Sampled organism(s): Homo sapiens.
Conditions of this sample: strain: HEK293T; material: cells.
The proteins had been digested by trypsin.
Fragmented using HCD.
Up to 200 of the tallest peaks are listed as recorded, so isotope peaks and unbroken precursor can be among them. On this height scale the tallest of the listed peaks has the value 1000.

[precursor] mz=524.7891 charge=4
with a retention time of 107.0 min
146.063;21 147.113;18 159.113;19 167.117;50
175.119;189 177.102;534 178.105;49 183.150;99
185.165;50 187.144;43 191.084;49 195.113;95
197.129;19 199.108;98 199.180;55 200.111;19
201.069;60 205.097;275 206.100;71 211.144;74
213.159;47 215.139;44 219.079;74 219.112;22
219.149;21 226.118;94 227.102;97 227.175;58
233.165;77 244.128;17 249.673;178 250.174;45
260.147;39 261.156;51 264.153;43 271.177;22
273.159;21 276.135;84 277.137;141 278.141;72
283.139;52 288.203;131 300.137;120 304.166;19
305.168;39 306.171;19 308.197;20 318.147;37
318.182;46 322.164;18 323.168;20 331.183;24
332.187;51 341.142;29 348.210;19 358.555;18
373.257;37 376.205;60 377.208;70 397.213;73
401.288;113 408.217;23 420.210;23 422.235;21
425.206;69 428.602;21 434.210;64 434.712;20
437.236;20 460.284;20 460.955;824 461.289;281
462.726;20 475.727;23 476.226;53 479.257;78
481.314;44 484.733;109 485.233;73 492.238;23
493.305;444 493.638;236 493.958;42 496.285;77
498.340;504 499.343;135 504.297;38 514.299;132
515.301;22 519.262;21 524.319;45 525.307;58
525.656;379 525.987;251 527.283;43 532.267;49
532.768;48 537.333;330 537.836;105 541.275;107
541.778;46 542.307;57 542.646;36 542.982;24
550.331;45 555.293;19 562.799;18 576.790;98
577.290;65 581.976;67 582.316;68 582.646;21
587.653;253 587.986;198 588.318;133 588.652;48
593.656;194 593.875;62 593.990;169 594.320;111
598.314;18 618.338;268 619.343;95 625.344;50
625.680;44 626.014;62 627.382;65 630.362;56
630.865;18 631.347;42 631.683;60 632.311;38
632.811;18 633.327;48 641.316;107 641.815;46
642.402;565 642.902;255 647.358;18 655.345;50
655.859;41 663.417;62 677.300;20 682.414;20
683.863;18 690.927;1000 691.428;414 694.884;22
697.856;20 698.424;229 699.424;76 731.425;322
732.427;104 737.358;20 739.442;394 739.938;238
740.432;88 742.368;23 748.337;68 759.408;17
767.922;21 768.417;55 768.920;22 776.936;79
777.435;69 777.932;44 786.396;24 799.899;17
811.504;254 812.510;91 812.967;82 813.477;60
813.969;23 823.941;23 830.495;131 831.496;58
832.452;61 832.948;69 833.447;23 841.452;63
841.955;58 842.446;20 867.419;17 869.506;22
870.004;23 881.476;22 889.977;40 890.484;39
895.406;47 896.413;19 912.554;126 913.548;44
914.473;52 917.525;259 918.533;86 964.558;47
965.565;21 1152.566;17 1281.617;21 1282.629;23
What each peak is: 175.119 y1 +R, 288.203 y2 +L, 401.288 y3 +I, 498.340 y4 +P, 249.673 y4^2, 627.382 y5 +E, 698.424 y6 +A, 811.504 y7 +L, 912.554 y8 +T, 655.859 y11^2 +FNH, 776.936 y13^2 +NK, 841.452 y14^2 +E, 889.977 y15^2 +P, 593.656 y15^3, 631.347 y16^3 +L, 205.097 b2 +GF, 318.182 b3 +L, 799.899 b14^2, 271.177 y2-17, 481.314 y4-17, 647.358 y11-17^2, 767.922 y13-18^2, 832.452 y14-18^2, 832.948 y14-17^2, 881.476 y15-17^2, 768.417 b7-18, 177.102 a2, 178.105 a2 13C, 206.100 b2 13C, 250.174 y4^2 13C, 499.343 y4 13C, 593.990 y15^3 13C, 594.320 y15^3 13C2, 631.683 y16^3 13C, 699.424 y6 13C, 777.435 y13^2 13C, 777.932 y13^2 13C2, 812.510 y7 13C, 833.447 y14-17^2 13C, 841.955 y14^2 13C, 890.484 y15^2 13C
Best hit: GFLPENKFNHTLAEPILR, 99%
Chemical formula: C97H150N26O26; Theoretical neutral mass: 2095.1215 Da; Species: Homo sapiens; Measured neutral mass: 2095.127 Da